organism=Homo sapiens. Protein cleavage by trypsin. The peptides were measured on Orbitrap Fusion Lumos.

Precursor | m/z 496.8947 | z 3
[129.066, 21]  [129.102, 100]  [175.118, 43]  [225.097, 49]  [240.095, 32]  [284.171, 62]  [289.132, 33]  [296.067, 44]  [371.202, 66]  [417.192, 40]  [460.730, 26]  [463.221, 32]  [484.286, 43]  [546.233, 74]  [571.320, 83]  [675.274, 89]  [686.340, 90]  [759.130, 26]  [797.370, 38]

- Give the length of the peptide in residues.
  12 residues.

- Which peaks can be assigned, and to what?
  m/z 284.171: y2 +HK
m/z 371.202: y3 +S
m/z 484.286: y4 +L
m/z 571.320: y5 +S
m/z 686.340: y6 +D
m/z 289.132: b2 +KC[+57.0215]
m/z 417.192: b3 +Q
m/z 546.233: b4 +E
m/z 675.274: b5 +E
m/z 129.102: y1-H2O
m/z 797.370: y7-NH3
m/z 463.221: y8-H2O++
m/z 225.097: int. SH

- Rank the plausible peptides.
  KC[+57.0215]QEEQDSLSHK
ID confidence: firm

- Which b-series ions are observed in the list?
  b2, b3, b4 and b5.